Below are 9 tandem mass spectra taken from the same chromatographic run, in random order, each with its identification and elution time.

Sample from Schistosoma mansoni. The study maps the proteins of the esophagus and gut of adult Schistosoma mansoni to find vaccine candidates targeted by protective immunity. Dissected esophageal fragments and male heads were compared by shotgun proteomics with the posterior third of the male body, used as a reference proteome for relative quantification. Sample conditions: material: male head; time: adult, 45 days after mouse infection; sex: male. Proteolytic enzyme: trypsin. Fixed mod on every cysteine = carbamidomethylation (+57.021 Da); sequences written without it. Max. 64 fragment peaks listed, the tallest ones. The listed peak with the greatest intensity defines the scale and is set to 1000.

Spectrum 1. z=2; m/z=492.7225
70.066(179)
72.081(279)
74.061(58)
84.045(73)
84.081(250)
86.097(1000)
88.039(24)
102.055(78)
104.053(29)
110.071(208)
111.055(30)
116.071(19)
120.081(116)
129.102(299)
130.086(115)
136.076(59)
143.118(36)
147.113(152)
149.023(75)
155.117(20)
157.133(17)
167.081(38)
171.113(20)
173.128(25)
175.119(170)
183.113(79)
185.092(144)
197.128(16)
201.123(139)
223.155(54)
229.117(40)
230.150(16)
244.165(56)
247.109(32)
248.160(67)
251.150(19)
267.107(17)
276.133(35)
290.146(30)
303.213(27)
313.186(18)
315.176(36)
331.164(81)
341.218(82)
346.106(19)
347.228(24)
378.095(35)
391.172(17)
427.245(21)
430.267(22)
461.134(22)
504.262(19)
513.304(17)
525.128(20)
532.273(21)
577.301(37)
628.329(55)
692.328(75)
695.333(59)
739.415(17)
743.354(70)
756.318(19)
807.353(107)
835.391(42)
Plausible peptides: {"LDDM(ox)M(ox)VTK": "99%"}
Marked peaks: y1 = 147.113, y2 = 248.160, y3 = 347.228, y6 = 756.318, b2 = 229.117, y1-H2O = 129.102, y1-NH3 = 130.086, y2-H2O = 230.150, y4-CH4SO = 430.267, y5-CH4SO = 577.301, y6-CH4SO = 692.328, y7-CH4SO = 807.353, a2 = 201.123, internal DDM(ox) = 378.095, internal DDM(ox)M(ox) = 525.128, imm(V) = 72.081, imm(T) = 74.061, imm(K-NH3) = 84.081, imm(L/I) = 86.097, imm(D) = 88.039, imm(M) = 104.053
Eluted at 16.5 min

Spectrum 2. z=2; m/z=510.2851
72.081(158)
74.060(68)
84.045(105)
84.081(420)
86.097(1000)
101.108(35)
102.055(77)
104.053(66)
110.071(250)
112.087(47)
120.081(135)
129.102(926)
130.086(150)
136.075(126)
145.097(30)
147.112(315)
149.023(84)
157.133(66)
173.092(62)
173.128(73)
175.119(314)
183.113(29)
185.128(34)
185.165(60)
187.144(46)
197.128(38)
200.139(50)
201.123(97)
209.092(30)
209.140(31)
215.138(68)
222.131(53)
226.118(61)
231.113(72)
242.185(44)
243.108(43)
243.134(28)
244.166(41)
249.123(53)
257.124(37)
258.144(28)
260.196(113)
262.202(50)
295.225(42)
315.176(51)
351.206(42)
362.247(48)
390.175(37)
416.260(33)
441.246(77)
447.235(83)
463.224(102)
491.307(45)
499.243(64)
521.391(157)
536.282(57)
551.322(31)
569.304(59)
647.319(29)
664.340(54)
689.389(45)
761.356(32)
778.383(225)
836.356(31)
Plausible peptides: {"LKNQFVDR": "95%"}
Marked peaks: y1 = 175.119, y4 = 536.282, y5 = 664.340, y6 = 778.383, b2 = 242.185, y5-NH3 = 647.319, y6-NH3 = 761.356, internal NQF = 390.175, imm(V) = 72.081, imm(Q-NH3) = 84.045, imm(K-NH3) = 84.081, imm(L/I) = 86.097, imm(K) = 101.108, imm(R-NH3) = 112.087, imm(F) = 120.081
Eluted at 21.3 min

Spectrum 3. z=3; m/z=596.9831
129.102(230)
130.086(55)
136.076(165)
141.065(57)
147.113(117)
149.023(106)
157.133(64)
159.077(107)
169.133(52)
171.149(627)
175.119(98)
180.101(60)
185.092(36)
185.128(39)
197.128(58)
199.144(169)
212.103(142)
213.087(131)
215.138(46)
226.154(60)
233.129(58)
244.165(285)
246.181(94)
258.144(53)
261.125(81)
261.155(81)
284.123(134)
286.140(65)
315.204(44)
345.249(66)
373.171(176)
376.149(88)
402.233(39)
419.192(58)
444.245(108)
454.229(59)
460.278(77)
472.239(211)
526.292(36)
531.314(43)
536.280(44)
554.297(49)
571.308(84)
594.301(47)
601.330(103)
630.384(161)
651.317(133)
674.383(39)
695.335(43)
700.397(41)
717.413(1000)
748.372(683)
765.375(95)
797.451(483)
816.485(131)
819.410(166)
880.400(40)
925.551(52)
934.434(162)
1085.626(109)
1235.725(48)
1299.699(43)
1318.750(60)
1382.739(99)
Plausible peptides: {"ASALM(ox)LNM(ox)KPVAQSAPK": "99%"}
Marked peaks: y1 = 147.113, y2 = 244.165, y3 = 315.204, y4 = 402.233, y6 = 601.330, y7 = 700.397, y8 = 797.451, y9 = 925.551, y12 = 1299.699, b2 = 159.077, y1-H2O = 129.102, y1-NH3 = 130.086, y2-H2O = 226.154, y13-CH4SO = 1382.739, b2-H2O = 141.065, b3-H2O = 212.103
Looks chimeric with: YPDAPGGAAYGR, 2+, precursor 597.78. Ions: y1 = 175.119, b2 = 261.125, b3 = 376.149, y6 = 594.301, y7 = 651.317, y8 = 748.372, y9 = 819.410, y10 = 934.434
Eluted at 47.0 min

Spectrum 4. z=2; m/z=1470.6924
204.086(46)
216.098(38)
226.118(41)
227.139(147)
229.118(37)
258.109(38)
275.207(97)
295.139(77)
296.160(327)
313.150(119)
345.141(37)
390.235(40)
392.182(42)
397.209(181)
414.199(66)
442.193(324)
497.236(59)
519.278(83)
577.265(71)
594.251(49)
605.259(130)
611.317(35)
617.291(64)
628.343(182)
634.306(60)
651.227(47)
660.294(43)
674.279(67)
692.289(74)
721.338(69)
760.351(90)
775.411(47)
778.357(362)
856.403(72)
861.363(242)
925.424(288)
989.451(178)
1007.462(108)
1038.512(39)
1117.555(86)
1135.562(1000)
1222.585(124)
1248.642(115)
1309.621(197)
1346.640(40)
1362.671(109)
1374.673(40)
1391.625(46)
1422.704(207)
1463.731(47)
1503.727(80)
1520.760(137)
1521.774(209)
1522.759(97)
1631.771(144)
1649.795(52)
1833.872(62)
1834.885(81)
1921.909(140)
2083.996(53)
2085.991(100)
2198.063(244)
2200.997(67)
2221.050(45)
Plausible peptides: {"(ac)-ALSTPSQEYSWQGTNLPLFGSDEDKK": "99%"}
Marked peaks: y2 = 275.207, y3 = 390.235, y4 = 519.278, y5 = 634.306, y6 = 721.338, y7 = 778.357, y8 = 925.424, y9 = 1038.512, y10 = 1135.562, y11 = 1248.642, y12 = 1362.671, y13 = 1463.731, y14 = 1520.760, y16 = 1834.885, y17 = 1921.909, b2 = 227.139, b8 = 856.403, y7-H2O = 760.351, y10-H2O = 1117.555, y14-NH3 = 1503.727, y15-NH3 = 1631.771, b3-H2O = 296.160, b4-H2O = 397.209, internal SQ = 216.098, internal QE = 258.109, internal PSQ-H2O = 295.139, internal PSQ = 313.150, internal SQE = 345.141, internal TPSQ = 414.199, internal PSQE = 442.193, internal PSQEY = 605.259, internal PLFGSD = 617.291, internal PSQEYS = 692.289, y14 13C = 1521.774
Eluted at 174.4 min

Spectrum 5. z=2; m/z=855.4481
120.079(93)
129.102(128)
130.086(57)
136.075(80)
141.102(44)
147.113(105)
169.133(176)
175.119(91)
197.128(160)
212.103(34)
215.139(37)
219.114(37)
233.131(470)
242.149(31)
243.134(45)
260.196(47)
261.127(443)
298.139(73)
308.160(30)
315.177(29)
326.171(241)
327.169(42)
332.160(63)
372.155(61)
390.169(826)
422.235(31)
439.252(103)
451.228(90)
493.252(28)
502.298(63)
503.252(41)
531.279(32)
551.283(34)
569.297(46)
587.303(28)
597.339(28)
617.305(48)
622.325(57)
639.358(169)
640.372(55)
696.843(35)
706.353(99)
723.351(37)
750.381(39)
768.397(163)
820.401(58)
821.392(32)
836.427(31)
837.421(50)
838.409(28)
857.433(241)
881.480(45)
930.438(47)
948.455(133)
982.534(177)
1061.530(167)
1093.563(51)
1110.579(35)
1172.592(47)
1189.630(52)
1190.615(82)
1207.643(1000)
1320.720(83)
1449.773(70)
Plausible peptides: {"M(ox)IELPQTIEHNQLK": "99%"}
Marked peaks: y1 = 147.113, y2 = 260.196, y4 = 502.298, y5 = 639.358, y6 = 768.397, y7 = 881.480, y8 = 982.534, y9 = 1110.579, y10 = 1207.643, y11 = 1320.720, y12 = 1449.773, b2 = 261.127, b3 = 390.169, b4 = 503.252, y1-H2O = 129.102, y1-NH3 = 130.086, y5-NH3 = 622.325, y6-H2O = 750.381, y9-NH3 = 1093.563, y10-H2O = 1189.630, y10-NH3 = 1190.615, b2-CH4SO = 197.128, b3-CH4SO = 326.171, b3-H2O = 372.155, b4-CH4SO = 439.252, a2 = 233.131, internal TI = 215.139, internal QL = 242.149, internal IE = 243.134, internal HNQL = 493.252, internal PQTIEH = 706.353
Eluted at 80.4 min

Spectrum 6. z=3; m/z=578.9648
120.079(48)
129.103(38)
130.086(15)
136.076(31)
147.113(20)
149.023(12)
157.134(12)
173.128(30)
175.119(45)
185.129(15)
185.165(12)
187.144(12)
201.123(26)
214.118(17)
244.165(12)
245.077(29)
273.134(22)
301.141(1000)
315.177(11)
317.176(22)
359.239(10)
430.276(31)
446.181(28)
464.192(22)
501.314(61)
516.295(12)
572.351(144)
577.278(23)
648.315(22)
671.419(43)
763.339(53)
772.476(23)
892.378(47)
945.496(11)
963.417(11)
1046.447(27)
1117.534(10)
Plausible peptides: {"HYYLADEATVAAAIAR": "99%"}
Marked peaks: y1 = 175.119, y3 = 359.239, y4 = 430.276, y5 = 501.314, y6 = 572.351, y7 = 671.419, b3 = 464.192, b4 = 577.278, b5 = 648.315, b6 = 763.339, b7 = 892.378, b8 = 963.417, b3-H2O = 446.181, b9-H2O = 1046.447, a2 = 273.134, internal AAA = 214.118, imm(Y) = 136.076
Eluted at 121.2 min

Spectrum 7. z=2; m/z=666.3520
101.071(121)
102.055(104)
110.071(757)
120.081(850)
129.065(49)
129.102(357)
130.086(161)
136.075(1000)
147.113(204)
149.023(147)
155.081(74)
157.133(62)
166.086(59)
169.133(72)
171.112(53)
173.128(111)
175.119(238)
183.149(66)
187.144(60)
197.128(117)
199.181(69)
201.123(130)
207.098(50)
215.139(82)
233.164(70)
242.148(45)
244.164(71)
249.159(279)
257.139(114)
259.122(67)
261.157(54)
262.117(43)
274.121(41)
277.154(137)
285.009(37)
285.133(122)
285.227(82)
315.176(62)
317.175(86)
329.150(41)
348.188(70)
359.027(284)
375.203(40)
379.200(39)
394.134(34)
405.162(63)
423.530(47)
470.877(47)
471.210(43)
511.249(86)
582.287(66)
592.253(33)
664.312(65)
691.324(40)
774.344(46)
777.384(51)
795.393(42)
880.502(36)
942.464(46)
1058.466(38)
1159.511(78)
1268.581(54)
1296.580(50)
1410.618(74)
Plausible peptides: {"IYLFNVAYGSGK": "99%"}
Marked peaks: y1 = 147.113, y4 = 348.188, y5 = 511.249, y6 = 582.287, y8 = 795.393, y9 = 942.464, b2 = 277.154, y1-H2O = 129.102, y1-NH3 = 130.086, y8-H2O = 777.384, a2 = 249.159, internal LFN = 375.203, imm(F) = 120.081, imm(Y) = 136.075
Eluted at 121.7 min

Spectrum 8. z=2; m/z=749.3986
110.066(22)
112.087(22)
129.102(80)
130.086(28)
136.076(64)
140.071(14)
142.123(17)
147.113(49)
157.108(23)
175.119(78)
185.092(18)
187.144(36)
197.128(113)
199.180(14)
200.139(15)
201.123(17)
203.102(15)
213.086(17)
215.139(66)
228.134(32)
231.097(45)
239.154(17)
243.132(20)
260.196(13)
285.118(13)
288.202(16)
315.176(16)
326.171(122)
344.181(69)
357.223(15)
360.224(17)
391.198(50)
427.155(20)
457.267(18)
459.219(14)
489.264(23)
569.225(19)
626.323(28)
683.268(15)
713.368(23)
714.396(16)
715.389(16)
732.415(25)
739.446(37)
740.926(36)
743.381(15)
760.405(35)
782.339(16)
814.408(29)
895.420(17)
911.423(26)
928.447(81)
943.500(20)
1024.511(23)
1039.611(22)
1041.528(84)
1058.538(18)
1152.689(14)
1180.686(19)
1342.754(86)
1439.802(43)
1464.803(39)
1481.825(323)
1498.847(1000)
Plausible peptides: {"LTEIINTSHENVK": "99%"}
Marked peaks: y1 = 147.113, y3 = 360.224, y4 = 489.264, y5 = 626.323, y6 = 713.368, y7 = 814.408, y8 = 928.447, y9 = 1041.528, b2 = 215.139, b3 = 344.181, b4 = 457.267, y1-H2O = 129.102, y1-NH3 = 130.086, y8-NH3 = 911.423, y9-NH3 = 1024.511, b2-H2O = 197.128, b3-H2O = 326.171, a2 = 187.144
Eluted at 44.4 min

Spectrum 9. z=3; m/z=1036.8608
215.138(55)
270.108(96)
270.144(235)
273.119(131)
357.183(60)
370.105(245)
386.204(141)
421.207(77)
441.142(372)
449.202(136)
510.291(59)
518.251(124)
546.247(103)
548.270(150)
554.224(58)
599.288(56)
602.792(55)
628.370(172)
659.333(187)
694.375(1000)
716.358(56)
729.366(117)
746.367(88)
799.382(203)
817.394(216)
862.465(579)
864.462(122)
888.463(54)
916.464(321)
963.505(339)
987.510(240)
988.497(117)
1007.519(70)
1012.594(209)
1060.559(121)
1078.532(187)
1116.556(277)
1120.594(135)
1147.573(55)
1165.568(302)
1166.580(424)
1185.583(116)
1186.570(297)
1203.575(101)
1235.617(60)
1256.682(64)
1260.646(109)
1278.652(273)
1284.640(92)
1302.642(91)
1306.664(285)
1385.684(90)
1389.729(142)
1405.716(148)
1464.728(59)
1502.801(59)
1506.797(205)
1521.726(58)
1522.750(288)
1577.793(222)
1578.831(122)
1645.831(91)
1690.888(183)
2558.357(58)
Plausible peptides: {"FFNHLSAVAESVTALGWLSDTPAPSTYVK": "99%"}
Marked peaks: y4 = 510.291, y6 = 694.375, y8 = 862.465, y9 = 963.505, y10 = 1078.532, y11 = 1165.568, y12 = 1278.652, y13 = 1464.728, b4 = 546.247, b5 = 659.333, b6 = 746.367, b7 = 817.394, b8 = 916.464, b9 = 987.510, b10 = 1116.556, b11 = 1203.575, b12 = 1302.642, y11-H2O = 1147.573, y12-H2O = 1260.646, y19-NH3++ = 988.497, b7-H2O = 799.382, b11-H2O = 1185.583, b12-H2O = 1284.640, b13-H2O = 1385.684, b14-NH3++ = 729.366, b19-NH3++ = 1007.519, a4 = 518.251, internal TPA = 270.144, internal PSTY = 449.202, internal PSTYV = 548.270, y11 13C = 1166.580
Eluted at 196.3 min